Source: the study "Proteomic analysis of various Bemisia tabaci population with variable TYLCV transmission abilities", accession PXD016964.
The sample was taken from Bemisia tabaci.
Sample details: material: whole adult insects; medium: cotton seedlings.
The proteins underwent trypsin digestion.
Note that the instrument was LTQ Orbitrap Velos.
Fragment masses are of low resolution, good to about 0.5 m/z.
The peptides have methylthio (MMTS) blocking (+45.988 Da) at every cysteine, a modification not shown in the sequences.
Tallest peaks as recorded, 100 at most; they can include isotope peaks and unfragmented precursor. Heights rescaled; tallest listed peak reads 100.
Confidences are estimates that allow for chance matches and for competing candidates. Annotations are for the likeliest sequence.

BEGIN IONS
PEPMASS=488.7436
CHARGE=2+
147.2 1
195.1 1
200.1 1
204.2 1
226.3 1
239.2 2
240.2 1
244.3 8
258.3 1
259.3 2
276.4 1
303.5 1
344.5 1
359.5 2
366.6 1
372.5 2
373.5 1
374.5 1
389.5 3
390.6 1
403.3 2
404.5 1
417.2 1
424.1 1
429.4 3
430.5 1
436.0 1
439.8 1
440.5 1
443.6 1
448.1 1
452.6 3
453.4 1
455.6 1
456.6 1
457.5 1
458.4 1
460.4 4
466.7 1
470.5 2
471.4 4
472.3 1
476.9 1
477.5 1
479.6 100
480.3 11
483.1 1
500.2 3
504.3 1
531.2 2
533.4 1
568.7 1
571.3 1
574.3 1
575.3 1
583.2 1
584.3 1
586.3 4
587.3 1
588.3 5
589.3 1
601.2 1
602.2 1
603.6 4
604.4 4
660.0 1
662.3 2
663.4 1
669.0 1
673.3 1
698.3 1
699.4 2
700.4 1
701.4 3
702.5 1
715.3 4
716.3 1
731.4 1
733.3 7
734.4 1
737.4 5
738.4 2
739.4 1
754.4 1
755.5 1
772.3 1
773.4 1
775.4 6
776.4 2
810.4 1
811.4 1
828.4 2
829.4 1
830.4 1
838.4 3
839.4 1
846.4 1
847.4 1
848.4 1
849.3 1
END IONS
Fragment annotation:
244.3,y2 +PK
359.5,y3 +D
460.4,y4 +T
588.3,y6 +GA
701.4,y7 +L
733.3,b7
429.4,b4-NH3
500.2,b5-NH3
715.3,b7-H2O
479.6,precursor-H2O 2+
430.5,b4-NH3 isotope
589.3,y6 isotope
702.5,y7 isotope
716.3,b7-H2O isotope
734.4,b7 isotope
Peptide candidates:
1. QM[Oxidation]LGATDPK - 99%
Molecular formula: C40H69N11O15S; Calculated mass: 975.4695 Da; Backbone bonds with an ion: 5 of 8; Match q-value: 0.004; Protein match: Nucleoside diphosphate kinase (BEMITA_LOCUS9747, A0A9P0AE04); Order not fixed by the main ion series: Q1-M2, G4-A5, P8-K9